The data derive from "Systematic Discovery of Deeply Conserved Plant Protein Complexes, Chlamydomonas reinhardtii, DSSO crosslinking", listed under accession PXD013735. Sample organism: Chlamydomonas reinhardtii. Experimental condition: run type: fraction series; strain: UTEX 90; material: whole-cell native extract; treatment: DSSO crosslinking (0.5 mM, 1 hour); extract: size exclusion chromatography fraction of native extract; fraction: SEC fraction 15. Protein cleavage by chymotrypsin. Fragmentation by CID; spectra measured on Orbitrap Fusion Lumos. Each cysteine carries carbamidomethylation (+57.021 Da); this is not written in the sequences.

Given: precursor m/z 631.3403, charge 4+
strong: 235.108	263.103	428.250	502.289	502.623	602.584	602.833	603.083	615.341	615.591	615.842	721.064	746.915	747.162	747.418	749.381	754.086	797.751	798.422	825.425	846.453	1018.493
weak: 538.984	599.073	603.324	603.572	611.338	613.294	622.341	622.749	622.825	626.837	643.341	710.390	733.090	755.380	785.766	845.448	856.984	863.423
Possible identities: {"DFVSQRVADLSRM[+15.9949]KTAIDNVKL": 0.60}
Neutral mass: 2521.332 Da
Matched peaks: a2 235.11, b2 263.10, y8-H2O 2+ 428.25, y13 3+ 502.29, y13 3+ isotope 502.62, y21 4+ 602.58, y21 4+ isotope 602.83, y21 4+ 2nd isotope 603.08, parent-CH4SO 4+ 615.34, parent-CH4SO 4+ isotope 615.59, parent-CH4SO 4+ 2nd isotope 615.84, parent-H2O 4+ 626.84, y19 3+ 721.06, y20 3+ 754.09, b21 3+ 797.75, b14 2+ 825.43, b9 1018.49